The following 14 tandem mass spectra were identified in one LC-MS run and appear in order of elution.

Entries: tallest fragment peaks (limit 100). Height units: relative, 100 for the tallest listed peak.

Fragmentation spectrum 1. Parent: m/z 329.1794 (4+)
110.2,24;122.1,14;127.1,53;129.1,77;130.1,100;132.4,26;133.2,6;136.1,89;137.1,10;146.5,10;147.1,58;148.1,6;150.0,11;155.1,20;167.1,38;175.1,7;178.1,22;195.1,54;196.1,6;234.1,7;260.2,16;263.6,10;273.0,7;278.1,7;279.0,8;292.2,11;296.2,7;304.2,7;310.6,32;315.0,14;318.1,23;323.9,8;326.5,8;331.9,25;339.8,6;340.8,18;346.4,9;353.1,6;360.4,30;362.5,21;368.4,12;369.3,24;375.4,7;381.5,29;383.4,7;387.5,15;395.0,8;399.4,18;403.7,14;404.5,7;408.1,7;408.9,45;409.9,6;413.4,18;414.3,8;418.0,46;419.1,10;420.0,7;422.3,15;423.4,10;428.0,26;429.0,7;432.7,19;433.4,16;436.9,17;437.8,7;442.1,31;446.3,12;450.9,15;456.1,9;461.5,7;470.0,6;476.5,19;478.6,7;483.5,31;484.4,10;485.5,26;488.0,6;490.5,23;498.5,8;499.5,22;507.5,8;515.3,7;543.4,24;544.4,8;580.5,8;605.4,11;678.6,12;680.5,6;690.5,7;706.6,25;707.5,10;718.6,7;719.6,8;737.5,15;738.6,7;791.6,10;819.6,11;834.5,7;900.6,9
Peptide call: GPGHTVRGEYLK
Confidence: 0.99
Ions assigned: {"136.1": "immonium Y", "129.1": "y1-H2O", "147.1": "y1", "127.1": "a2", "483.5": "y8++", "110.2": "immonium H", "155.1": "b2", "432.7": "y7++", "260.2": "y2", "446.3": "b9++", "580.5": "y10++", "175.1": "b4++", "383.4": "y6++", "353.1": "b7++"}

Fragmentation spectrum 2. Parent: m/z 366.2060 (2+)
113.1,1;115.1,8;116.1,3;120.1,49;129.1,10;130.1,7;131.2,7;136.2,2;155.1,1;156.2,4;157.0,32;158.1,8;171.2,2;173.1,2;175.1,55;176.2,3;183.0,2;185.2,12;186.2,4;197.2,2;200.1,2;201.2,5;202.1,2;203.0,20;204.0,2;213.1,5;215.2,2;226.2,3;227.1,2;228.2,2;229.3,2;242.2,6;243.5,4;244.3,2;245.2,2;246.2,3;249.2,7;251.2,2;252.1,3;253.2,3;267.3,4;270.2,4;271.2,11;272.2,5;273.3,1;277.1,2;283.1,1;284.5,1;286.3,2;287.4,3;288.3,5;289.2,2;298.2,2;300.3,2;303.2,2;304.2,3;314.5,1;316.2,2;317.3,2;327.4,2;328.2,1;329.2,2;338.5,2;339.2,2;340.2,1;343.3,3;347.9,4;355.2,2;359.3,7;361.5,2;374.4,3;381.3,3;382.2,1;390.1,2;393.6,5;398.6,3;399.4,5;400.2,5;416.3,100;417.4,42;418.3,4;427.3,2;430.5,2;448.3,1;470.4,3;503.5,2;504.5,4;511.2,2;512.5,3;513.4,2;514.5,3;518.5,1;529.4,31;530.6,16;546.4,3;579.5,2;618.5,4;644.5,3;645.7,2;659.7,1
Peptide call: SDIGALR
Confidence: 0.99
Ions assigned: {"416.3": "y4", "175.1": "a2 or y1", "529.4": "y5", "203.0": "b2", "185.2": "b2-H2O", "271.2": "y2-NH3", "359.3": "y3", "270.2": "y2-H2O"}

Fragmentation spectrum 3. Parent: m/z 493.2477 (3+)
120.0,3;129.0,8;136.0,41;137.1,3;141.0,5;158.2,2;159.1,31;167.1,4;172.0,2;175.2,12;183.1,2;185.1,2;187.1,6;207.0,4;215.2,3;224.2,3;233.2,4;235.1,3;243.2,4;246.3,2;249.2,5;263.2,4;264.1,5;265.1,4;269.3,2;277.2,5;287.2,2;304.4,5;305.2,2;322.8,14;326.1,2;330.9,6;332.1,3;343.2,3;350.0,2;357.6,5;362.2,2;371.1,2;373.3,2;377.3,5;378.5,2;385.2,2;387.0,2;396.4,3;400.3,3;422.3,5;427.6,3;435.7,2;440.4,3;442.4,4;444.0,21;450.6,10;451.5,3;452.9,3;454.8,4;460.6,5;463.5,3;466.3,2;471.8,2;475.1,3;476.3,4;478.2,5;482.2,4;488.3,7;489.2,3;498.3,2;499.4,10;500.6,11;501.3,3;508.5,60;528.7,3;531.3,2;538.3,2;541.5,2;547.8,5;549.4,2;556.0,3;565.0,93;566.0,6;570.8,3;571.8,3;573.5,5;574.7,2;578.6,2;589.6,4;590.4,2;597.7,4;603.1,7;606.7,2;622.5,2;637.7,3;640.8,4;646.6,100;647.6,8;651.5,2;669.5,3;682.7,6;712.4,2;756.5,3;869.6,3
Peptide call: DAYLELERPSER
Confidence: 0.99
Ions assigned: {"646.6": "y10++", "565.0": "y9++", "508.5": "y8++", "136.0": "immonium Y", "159.1": "a2", "444.0": "y7++", "322.8": "y5++", "175.2": "y1", "499.4": "y8-H2O++", "488.3": "y4", "187.1": "b2", "489.2": "y4 M+1"}

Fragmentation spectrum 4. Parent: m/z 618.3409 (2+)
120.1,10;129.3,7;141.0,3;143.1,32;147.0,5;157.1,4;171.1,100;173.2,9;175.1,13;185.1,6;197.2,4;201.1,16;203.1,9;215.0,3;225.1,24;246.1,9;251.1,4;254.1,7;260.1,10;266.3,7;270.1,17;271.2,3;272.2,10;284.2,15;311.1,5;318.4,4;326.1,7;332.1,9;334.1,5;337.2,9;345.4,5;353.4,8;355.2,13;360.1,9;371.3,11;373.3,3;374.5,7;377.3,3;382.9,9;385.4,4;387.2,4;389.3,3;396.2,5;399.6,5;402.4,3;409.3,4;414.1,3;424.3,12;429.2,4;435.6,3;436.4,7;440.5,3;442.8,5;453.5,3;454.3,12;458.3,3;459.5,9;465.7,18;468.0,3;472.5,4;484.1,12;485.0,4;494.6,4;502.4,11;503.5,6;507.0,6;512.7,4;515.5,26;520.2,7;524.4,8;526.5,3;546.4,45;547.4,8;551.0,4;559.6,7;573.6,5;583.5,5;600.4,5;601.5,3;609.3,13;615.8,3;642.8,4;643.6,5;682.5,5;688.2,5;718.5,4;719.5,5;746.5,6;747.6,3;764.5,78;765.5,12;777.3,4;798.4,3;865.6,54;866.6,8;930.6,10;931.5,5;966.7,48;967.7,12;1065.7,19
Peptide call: VAVTTFASNVAR
Confidence: 0.99
Ions assigned: {"171.1": "b2", "764.5": "y7", "865.6": "y8", "966.7": "y9", "546.4": "y5", "143.1": "a2", "1065.7": "y10", "270.1": "b3", "175.1": "y1", "609.3": "parent-H2O++", "484.1": "y9++", "454.3": "b5-H2O", "765.5": "y7 M+1", "967.7": "y9 M+1", "371.3": "b4", "120.1": "immonium F", "459.5": "y4", "246.1": "y2", "382.9": "y7++", "866.6": "y8 M+1", "353.4": "b4-H2O", "547.4": "y5 M+1", "746.5": "y7-H2O", "600.4": "y6-NH3", "345.4": "y3"}

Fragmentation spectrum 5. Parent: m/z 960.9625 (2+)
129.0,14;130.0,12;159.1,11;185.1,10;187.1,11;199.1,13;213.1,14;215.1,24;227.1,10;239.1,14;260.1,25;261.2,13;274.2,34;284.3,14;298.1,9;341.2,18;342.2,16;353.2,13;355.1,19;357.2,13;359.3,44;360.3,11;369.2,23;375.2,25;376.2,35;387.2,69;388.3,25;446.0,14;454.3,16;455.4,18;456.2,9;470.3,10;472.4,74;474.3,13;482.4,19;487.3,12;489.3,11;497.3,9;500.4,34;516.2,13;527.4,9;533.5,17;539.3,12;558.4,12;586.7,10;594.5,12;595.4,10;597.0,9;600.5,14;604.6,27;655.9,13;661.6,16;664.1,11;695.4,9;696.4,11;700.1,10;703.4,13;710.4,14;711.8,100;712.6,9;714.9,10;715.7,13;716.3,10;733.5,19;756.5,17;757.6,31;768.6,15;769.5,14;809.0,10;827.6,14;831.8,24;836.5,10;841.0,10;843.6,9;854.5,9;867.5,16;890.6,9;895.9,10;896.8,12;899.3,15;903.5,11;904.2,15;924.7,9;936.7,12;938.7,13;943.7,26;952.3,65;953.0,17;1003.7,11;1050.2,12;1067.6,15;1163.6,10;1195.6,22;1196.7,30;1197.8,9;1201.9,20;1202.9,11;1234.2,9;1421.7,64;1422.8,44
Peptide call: LTGDLPEGADQQYSADLK
Confidence: 0.99
Ions assigned: {"711.8": "y13++", "472.4": "a5", "387.2": "b4", "952.3": "parent-H2O++", "1421.7": "y13", "1422.8": "y13 M+1", "359.3": "a4", "500.4": "b5", "375.2": "y3", "260.1": "y2", "388.3": "b4 M+1", "215.1": "b2", "369.2": "b4-H2O", "1195.6": "y11", "482.4": "b5-H2O", "533.5": "y5", "1067.6": "y9", "696.4": "y6", "187.1": "a2", "836.5": "b9-H2O", "854.5": "b9"}

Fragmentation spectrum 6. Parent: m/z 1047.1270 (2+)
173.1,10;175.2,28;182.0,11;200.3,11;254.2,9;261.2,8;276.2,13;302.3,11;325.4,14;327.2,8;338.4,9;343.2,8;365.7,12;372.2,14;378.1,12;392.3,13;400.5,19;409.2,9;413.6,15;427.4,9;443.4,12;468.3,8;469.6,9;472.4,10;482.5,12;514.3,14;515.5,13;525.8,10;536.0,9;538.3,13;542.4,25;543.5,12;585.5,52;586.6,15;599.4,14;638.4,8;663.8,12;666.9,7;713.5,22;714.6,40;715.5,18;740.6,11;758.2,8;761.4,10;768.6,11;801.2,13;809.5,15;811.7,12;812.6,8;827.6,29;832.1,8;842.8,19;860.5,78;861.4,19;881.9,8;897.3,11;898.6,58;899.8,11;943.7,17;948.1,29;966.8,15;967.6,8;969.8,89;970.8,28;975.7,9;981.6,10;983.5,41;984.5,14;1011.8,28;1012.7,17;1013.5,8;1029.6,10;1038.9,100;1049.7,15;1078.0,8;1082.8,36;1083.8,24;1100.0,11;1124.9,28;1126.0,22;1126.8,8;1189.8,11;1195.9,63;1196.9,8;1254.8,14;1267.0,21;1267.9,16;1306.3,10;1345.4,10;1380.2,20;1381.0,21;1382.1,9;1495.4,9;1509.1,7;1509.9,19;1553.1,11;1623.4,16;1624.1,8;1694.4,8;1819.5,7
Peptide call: KATVAAGDLALIAGQKPVITR
Confidence: 0.99
Ions assigned: {"969.8": "y9", "1195.9": "y11", "898.6": "y8 or b10", "585.5": "y5", "983.5": "y20++", "714.6": "b8", "1082.8": "y10", "827.6": "b9", "175.2": "y1", "1124.9": "b12", "970.8": "y9 M+1", "1011.8": "b11", "542.4": "b6", "1083.8": "y10 M+1", "1126.0": "b12 M+1", "1381.0": "b15", "1267.0": "y12", "1380.2": "y13", "400.5": "b4", "715.5": "b8 M+1", "1012.7": "b11 M+1", "1267.9": "y12 M+1", "586.6": "y5 M+1", "443.4": "a5", "897.3": "y18++", "200.3": "b2", "1382.1": "b15 M+1", "1196.9": "y11 M+1", "1509.1": "b16"}

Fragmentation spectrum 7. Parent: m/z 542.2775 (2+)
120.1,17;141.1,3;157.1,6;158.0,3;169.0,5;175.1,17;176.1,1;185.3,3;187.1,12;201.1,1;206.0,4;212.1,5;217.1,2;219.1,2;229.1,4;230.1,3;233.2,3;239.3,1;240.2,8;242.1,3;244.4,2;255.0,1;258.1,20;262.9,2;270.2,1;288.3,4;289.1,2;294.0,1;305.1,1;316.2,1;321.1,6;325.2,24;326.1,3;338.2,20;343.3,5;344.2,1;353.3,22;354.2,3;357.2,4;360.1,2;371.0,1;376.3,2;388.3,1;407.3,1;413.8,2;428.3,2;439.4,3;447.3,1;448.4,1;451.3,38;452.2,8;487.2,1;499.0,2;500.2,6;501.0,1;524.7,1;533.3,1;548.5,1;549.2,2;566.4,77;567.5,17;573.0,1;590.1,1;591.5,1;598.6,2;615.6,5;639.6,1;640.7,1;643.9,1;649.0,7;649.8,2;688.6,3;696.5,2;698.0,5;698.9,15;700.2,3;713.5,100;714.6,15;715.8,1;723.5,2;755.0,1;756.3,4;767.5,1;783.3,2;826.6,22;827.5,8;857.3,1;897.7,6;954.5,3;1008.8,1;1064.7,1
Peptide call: EGALFDIYR
Confidence: 0.99
Ions assigned: {"713.5": "y5", "566.4": "y4", "451.3": "y3", "826.6": "y6", "353.3": "b4-H2O", "258.1": "b3", "338.2": "y2", "120.1": "immonium F", "567.5": "y4 M+1", "175.1": "y1", "714.6": "y5 M+1", "187.1": "b2", "827.5": "y6 M+1", "240.2": "b3-H2O", "452.2": "y3 M+1", "897.7": "y7", "321.1": "y2-NH3", "157.1": "y1-H2O", "500.2": "b5-H2O", "169.0": "b2-H2O", "343.3": "a4", "357.2": "y5++", "954.5": "y8", "354.2": "b4-H2O M+1", "696.5": "y5-NH3", "413.8": "y6++"}

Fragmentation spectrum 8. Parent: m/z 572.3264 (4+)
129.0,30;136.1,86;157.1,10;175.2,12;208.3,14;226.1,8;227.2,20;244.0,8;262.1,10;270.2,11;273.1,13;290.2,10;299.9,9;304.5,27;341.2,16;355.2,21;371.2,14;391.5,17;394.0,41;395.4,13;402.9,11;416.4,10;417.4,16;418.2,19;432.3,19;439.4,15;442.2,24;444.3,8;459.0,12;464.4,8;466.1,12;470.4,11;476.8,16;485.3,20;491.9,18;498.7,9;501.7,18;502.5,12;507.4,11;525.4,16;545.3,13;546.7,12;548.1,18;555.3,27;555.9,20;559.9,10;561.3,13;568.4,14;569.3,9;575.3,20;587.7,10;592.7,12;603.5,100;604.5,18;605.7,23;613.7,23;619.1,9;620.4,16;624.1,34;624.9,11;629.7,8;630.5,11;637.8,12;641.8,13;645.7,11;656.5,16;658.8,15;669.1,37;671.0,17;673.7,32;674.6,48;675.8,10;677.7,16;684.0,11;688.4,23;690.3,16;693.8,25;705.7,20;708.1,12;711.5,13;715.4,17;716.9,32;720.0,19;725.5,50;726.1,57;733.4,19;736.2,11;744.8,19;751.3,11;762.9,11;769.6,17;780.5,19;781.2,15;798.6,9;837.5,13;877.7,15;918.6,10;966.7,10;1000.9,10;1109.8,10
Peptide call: IRDKLVGILTPENYASVLER
Confidence: 0.99
Ions assigned: {"603.5": "y5", "136.1": "immonium Y", "674.6": "y6", "624.1": "b17+++", "304.5": "y2", "604.5": "y5 M+1", "417.4": "y3", "837.5": "y7", "175.2": "y1", "1109.8": "b10"}

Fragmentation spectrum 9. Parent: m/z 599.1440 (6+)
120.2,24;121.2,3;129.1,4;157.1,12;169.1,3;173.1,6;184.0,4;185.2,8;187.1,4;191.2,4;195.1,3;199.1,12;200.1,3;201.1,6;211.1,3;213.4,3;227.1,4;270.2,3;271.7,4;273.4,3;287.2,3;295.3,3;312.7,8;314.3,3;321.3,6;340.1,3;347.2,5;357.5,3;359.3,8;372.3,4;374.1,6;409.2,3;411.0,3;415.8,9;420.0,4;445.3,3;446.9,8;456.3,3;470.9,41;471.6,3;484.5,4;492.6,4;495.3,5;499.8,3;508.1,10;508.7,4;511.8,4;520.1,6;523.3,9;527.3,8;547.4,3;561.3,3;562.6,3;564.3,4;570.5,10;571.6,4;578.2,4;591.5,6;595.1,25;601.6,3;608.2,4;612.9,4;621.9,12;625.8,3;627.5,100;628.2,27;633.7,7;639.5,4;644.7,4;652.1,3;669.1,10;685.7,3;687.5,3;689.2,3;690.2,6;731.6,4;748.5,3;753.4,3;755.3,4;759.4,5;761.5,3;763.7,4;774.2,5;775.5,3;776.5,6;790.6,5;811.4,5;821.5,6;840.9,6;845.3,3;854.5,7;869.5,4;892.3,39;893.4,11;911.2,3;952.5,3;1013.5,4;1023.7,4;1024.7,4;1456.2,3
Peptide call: ALLDAAHEAMLEAFQVPPGDRYQIVTEHKPSR
Confidence: 0.90
Ions assigned: {"627.5": "y16+++", "892.3": "b9 or y15++", "120.2": "immonium F", "157.1": "a2 or y1-H2O", "669.1": "b13++", "359.3": "y3", "446.9": "b9++", "185.2": "b2", "312.7": "y5++", "854.5": "y7", "821.5": "b8", "753.4": "y6"}

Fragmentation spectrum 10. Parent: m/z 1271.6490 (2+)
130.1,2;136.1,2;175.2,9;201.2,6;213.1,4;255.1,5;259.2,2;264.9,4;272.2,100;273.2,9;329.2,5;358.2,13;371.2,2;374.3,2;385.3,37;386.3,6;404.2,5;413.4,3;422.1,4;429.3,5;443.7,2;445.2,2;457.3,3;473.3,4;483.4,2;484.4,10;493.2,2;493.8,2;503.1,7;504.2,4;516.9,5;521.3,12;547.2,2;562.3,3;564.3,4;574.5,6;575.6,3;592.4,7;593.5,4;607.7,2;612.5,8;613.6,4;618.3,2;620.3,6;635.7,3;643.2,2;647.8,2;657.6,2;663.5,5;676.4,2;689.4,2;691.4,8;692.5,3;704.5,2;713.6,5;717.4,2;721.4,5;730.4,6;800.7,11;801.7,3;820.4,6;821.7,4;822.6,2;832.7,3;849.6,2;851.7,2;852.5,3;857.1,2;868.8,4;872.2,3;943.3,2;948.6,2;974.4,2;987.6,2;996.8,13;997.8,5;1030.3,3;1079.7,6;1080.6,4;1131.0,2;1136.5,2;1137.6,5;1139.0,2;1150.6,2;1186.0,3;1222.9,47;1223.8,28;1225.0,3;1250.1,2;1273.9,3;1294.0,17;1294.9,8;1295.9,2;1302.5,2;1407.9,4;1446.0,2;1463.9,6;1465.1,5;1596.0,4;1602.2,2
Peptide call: VEEYVAEQMGLAPEPVSTQVIPR
Confidence: 0.99
Ions assigned: {"272.2": "y2", "1222.9": "y11", "385.3": "y3", "1223.8": "y11 M+1", "1294.0": "y12", "996.8": "y9", "358.2": "b3", "521.3": "b4", "800.7": "y7", "484.4": "y4", "175.2": "y1", "612.5": "y5", "1294.9": "y12 M+1", "691.4": "b6", "592.4": "a5", "201.2": "a2", "386.3": "y3 M+1", "1463.9": "y14", "820.4": "b7", "620.3": "b5", "997.8": "y9 M+1", "713.6": "y6", "1465.1": "y14 M+1", "663.5": "a6", "613.6": "y5 M+1", "801.7": "y7 M+1", "692.5": "b6 M+1", "1136.5": "b10", "136.1": "immonium Y", "948.6": "b8", "1446.0": "y14-H2O"}

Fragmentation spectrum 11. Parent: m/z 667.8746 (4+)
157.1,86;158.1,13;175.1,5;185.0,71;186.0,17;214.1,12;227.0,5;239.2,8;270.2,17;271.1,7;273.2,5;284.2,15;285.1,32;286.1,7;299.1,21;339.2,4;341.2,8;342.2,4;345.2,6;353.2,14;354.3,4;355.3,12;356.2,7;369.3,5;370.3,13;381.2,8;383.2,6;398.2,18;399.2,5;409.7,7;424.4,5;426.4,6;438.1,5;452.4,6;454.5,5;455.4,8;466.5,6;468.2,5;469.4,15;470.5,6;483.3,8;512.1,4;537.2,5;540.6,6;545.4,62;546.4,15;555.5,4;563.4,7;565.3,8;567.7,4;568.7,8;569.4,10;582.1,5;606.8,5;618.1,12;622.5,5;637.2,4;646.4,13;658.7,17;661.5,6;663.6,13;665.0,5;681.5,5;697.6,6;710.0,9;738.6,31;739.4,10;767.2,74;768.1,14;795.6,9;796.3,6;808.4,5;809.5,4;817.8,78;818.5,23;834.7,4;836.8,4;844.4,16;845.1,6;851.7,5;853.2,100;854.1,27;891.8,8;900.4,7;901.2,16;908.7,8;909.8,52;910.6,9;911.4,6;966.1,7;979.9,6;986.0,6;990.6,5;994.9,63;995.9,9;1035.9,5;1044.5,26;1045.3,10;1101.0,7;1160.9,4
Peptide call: AIVNAIVGLLATGGSTNHAIHIPAMAR
Confidence: 0.99
Ions assigned: {"853.2": "y17++", "157.1": "a2 or y1-H2O", "817.8": "y16++", "767.2": "y15++", "185.0": "b2", "994.9": "y20++", "545.4": "y5", "909.8": "y18++", "738.6": "b8 or y14++", "1044.5": "y21++", "398.2": "b4 or y7++", "284.2": "b3", "469.4": "b5", "546.4": "y5 M+1", "795.6": "y7", "710.0": "y13++", "908.7": "y8", "966.1": "y19++", "470.5": "b5 M+1", "851.7": "b9", "175.1": "y1", "681.5": "b7"}

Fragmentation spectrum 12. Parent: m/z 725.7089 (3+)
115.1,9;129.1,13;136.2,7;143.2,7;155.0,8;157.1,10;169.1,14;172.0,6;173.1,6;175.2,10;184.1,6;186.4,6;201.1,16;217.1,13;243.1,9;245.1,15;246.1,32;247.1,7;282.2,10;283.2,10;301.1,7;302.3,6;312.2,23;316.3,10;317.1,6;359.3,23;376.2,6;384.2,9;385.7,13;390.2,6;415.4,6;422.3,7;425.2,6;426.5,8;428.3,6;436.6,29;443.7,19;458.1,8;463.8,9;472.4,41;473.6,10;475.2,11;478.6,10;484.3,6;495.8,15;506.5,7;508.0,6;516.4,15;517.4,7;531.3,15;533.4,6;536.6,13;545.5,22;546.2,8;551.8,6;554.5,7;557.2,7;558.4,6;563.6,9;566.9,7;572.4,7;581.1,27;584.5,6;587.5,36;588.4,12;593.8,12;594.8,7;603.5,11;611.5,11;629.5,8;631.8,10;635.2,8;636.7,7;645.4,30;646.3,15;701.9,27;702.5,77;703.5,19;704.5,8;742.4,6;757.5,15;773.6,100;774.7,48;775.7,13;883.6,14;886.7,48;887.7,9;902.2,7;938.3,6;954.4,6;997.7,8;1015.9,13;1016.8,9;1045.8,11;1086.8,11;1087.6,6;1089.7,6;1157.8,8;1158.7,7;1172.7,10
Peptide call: GNKPVDYPFAAEIADDILAR
Confidence: 0.99
Ions assigned: {"773.6": "y7", "702.5": "y6", "886.7": "y8", "774.7": "y7 M+1", "472.4": "y4", "587.5": "y5", "246.1": "y2", "645.4": "b12++", "436.6": "b8++", "581.1": "b11++", "359.3": "y3", "545.5": "b10++", "703.5": "y6 M+1", "757.5": "b7-NH3", "1015.9": "y9", "588.4": "y5 M+1", "1086.8": "y10", "611.5": "b6", "473.6": "y4 M+1", "175.2": "y1", "283.2": "b3-NH3", "282.2": "b3-H2O", "887.7": "y8 M+1", "1016.8": "y9 M+1", "1157.8": "y11", "997.7": "y9-H2O", "136.2": "immonium Y", "1158.7": "y11 M+1", "1087.6": "y10 M+1", "1089.7": "b10"}

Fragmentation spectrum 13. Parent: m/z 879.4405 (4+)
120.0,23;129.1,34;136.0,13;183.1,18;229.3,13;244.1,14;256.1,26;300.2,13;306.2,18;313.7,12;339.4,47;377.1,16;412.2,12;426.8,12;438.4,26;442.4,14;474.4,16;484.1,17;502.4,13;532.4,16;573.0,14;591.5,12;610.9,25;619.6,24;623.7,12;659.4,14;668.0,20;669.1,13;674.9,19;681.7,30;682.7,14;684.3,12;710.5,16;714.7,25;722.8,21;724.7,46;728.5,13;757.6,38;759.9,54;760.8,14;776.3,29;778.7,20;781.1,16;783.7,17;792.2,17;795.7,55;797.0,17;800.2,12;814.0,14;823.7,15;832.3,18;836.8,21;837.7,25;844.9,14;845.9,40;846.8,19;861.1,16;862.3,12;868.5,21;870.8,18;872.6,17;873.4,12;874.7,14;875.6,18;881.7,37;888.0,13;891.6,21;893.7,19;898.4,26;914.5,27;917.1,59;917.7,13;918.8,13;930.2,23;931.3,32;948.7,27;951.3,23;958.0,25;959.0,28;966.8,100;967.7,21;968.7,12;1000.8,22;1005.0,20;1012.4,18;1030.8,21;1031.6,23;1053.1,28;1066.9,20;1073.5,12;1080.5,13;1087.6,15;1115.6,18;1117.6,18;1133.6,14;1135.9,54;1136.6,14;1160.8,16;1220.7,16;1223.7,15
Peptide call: VKSYLDYGAFTPIQVAATAALNGPDDC(+57.02)IKEMR
Confidence: 0.99
Ions assigned: {"966.8": "y18++", "917.1": "y17++", "795.7": "y14++", "759.9": "y13++", "1135.9": "y21++", "845.9": "y15++", "757.6": "y21+++", "881.7": "y16++", "951.3": "y7", "120.0": "immonium F", "1030.8": "y19++", "306.2": "y2", "1220.7": "y10", "573.0": "b10++", "728.5": "b13++", "136.0": "immonium Y"}

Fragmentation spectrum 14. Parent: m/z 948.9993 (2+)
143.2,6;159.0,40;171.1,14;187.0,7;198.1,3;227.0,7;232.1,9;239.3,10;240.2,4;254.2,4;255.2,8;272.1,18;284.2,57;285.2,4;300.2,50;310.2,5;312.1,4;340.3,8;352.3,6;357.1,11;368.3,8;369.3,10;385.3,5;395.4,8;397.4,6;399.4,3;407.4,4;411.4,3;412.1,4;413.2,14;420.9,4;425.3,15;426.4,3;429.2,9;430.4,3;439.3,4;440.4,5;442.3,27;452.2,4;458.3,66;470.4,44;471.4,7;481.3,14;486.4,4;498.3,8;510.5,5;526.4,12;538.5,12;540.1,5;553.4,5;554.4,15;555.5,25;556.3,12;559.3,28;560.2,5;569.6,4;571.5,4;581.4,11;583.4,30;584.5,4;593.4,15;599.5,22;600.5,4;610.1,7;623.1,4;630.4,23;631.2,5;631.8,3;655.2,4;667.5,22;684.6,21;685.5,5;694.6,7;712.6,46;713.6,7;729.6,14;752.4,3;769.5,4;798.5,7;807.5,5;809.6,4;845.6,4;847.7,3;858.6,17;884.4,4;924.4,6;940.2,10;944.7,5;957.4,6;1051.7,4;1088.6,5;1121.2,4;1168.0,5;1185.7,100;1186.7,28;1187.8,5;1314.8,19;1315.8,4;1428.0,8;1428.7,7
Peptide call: GLLWLEPMVEVATPEGR
Confidence: 0.99
Ions assigned: {"1185.7": "y11", "458.3": "y4", "284.2": "b3", "712.6": "b6", "470.4": "b4", "159.0": "immonium W", "583.4": "b5", "1186.7": "y11 M+1", "559.3": "y5", "442.3": "a4", "555.5": "a5", "630.4": "y6", "684.6": "a6", "1314.8": "y12", "858.6": "y8", "593.4": "y11++", "171.1": "b2", "729.6": "y7", "940.2": "parent-H2O++", "232.1": "y2", "1428.0": "y13", "694.6": "b6-H2O", "471.4": "b4 M+1", "713.6": "b6 M+1", "143.2": "a2", "560.2": "y5 M+1", "1088.6": "y10", "440.4": "y4-H2O", "584.5": "b5 M+1", "1315.8": "y12 M+1", "452.2": "b4-H2O", "809.6": "b7"}

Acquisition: In terms of species, the sample is from Methylorubrum extorquens PA1. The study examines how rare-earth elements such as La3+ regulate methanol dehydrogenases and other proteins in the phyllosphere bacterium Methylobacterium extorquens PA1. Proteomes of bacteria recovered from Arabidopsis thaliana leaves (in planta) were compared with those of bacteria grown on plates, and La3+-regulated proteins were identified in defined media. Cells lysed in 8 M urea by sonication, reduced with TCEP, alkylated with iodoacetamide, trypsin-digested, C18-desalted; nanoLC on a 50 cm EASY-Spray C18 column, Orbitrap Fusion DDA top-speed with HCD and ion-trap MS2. The sample: strain: PA1; material: bacterial cells. Enzyme used for proteolysis: trypsin. Setup: Orbitrap Fusion, HCD. Low-resolution MS/MS; allow 0.5 m/z on fragment masses.